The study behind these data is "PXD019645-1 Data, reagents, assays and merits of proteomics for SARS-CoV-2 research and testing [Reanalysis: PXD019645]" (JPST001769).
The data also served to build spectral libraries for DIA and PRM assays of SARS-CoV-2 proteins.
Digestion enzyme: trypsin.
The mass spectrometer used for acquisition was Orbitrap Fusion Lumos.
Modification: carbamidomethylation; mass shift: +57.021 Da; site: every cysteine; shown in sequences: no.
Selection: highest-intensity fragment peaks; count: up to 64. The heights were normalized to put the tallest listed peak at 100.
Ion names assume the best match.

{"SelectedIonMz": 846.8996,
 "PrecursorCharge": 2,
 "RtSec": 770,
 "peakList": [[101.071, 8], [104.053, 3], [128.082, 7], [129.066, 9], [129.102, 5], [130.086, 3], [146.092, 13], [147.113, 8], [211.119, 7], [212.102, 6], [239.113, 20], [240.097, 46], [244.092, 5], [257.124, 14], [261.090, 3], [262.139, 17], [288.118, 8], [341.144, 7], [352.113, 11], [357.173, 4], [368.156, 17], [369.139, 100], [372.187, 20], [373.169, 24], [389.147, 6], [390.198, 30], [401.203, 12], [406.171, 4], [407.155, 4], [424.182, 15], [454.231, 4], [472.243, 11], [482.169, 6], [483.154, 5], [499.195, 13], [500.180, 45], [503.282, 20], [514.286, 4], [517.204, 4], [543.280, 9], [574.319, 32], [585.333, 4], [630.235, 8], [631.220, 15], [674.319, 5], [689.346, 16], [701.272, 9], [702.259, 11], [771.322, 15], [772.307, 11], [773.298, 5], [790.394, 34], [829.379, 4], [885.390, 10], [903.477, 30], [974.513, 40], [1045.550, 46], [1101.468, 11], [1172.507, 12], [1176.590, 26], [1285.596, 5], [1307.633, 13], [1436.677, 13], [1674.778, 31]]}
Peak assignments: 147.113 [y1], 262.139 [y2], 390.198 [y3], 503.282 [y4], 574.319 [y5], 689.346 [y6], 790.394 [y7], 903.477 [y8], 974.513 [y9], 1045.550 [y10], 1176.590 [y11], 1307.633 [y12], 1436.677 [y13], 257.124 [b2], 517.204 [b4], 129.102 [y1-H2O], 130.086 [y1-NH3], 372.187 [y3-H2O], 373.169 [y3-NH3], 239.113 [b2-H2O], 240.097 [b2-NH3], 368.156 [b3-H2O], 369.139 [b3-NH3], 499.195 [b4-H2O], 500.180 [b4-NH3], 630.235 [b5-H2O], 631.220 [b5-NH3], 701.272 [b6-H2O], 702.259 [b6-NH3], 772.307 [b7-H2O], 773.298 [b7-NH3], 885.390 [b8-H2O], 1101.468 [b10-H2O], 1172.507 [b11-H2O], 1285.596 [b12-H2O], 101.071 [a1], 244.092 [internal QD], 261.090 [internal EM], 288.118 [internal TDA], 389.147 [internal QEM], 401.203 [internal ALTD], 104.053 [M immonium]
Shortlist:
  QQEMMAALTDAIQDK, 99%
PTMs: none | Bond coverage: 13 of 14 | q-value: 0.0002